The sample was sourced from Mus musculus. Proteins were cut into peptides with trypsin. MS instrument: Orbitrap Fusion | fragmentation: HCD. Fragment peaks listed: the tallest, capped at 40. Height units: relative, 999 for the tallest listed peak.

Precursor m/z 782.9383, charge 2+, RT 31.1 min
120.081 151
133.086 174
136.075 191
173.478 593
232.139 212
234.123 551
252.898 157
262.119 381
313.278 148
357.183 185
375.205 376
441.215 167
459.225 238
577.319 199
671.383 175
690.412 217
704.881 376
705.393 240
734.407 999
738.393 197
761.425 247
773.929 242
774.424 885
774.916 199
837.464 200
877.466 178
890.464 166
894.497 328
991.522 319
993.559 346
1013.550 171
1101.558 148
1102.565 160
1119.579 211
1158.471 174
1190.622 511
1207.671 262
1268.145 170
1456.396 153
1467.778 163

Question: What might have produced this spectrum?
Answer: PPYTIVYFPVRGR - 98%

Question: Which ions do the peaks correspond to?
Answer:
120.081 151 imm. F
133.086 174 unknown
136.075 191 imm. Y
173.478 593 unknown
232.139 212 y2
234.123 551 unknown
252.898 157 unknown
262.119 381 unknown
313.278 148 unknown
357.183 185 unknown
375.205 376 unknown
441.215 167 b4-H2O
459.225 238 b4
577.319 199 unknown
671.383 175 b6
690.412 217 unknown
704.881 376 unknown
705.393 240 unknown
734.407 999 y12^2+
738.393 197 unknown
761.425 247 unknown
773.929 242 prec-H2O^2+
774.424 885 prec-NH3^2+
774.916 199 unknown
837.464 200 unknown
877.466 178 y7-NH3
890.464 166 unknown
894.497 328 y7
991.522 319 unknown
993.559 346 y8
1013.550 171 unknown
1101.558 148 unknown
1102.565 160 unknown
1119.579 211 unknown
1158.471 174 unknown
1190.622 511 unknown
1207.671 262 y10
1268.145 170 unknown
1456.396 153 unknown
1467.778 163 unknown

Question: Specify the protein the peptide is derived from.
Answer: Glutathione S-transferase P 1 (Gstp1, P19157), residues 2 to 14.

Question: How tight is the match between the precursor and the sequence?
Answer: theoretical_mz=782.9354; error=+3.7 ppm.

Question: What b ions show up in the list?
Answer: b4 and b6.